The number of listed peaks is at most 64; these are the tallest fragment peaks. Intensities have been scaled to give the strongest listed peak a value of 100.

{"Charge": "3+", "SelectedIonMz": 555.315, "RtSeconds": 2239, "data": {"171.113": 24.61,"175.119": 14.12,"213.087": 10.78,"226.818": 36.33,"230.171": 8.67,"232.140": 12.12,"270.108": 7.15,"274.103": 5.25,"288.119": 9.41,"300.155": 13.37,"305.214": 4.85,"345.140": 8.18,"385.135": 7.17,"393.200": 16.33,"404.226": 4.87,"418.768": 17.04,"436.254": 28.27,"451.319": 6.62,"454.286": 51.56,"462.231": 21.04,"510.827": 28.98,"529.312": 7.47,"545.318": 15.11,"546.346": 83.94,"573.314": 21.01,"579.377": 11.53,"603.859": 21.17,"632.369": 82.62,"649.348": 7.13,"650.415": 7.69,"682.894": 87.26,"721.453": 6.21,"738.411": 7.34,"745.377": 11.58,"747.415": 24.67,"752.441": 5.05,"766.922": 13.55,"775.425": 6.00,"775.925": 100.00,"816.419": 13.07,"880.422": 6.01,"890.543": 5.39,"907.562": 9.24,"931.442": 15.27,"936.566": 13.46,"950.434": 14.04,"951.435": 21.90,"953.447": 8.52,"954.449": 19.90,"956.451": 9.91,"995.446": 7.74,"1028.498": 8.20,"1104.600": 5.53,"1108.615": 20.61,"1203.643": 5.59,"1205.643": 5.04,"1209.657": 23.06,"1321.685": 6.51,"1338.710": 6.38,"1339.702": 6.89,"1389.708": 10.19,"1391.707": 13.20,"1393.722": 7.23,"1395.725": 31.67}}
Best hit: LGETGDAIAK[TMTpro]QTR
Confidence: very high, 99%
Modified residues: a TMTpro tag on K10; Elemental formula: C64[13C]7H123N19[15N]2O24; Calculated monoisotopic mass: 1662.9225 Da; Explained intensity: 54%; Cleavages seen: 11 of 12; Observed mass: 1662.923 Da; Order not shown by the fragments: Q11-T12
Labelled peaks: 171.113 b2; 175.119 y1; 270.108 internal GET-H2O; 274.103 internal TGD; 288.119 internal GET; 300.155 b3; 305.214 tag ion; 345.140 internal GETG; 404.226 y3; 418.768 y4²⁺; 454.286 y5²⁺; 510.827 y6²⁺; 546.346 y7²⁺; 603.859 y8²⁺; 632.369 y9²⁺; 682.894 y10²⁺; 738.411 y11-H2O²⁺; 747.415 y11²⁺; 766.922 y12-H2O²⁺; 775.925 y12²⁺; 890.543 y5-NH3; 907.562 y5

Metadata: Proteins were proteolysed with trypsin. Instrument used: Orbitrap Fusion Lumos.